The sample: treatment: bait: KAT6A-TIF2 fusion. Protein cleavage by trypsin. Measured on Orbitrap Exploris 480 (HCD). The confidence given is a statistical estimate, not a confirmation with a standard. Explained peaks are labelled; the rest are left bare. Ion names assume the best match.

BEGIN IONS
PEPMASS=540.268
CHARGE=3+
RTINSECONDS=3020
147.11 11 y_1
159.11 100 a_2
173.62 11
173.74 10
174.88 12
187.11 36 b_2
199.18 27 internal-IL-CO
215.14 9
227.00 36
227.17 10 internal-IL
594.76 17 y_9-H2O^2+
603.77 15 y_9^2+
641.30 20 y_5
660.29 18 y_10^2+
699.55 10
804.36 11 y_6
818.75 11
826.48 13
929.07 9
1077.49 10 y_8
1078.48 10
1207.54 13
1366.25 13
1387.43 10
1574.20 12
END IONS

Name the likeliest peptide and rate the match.
SVILEC[Carbamidomethyl]LYHQNDK
Posterior probability: 0.99

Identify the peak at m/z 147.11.
Peak at m/z 147.11, assigned y_1: the last residue (K), charge 1+.

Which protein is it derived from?
Histone acetyltransferase KAT6A (KAT6A, Q92794), residues 697 to 709.

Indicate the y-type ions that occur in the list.
y1, y5, y6, y8, y9 and y10.

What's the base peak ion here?
The peak at m/z 159.11 comes from a_2, that is, the first 2 residues (SV), charge 1+, minus CO.